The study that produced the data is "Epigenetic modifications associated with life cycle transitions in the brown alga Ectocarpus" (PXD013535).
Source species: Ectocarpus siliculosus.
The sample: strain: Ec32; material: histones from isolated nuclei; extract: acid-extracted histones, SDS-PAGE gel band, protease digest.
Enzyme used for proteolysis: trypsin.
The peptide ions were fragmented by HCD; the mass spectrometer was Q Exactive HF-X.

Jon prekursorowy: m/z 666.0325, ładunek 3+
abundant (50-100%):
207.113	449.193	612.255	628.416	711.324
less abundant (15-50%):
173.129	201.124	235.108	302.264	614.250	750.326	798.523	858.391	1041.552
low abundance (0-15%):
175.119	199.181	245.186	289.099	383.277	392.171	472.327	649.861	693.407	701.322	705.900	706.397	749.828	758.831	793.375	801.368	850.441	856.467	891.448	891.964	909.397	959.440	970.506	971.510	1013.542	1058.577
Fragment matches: {"y1": 175.119, "y4": 472.327, "y6": 628.416, "y8": 798.523}
Rank 1: GNDNAALTIAEQGIGVLLAR - possible
Neutral mass: 1995.076 Da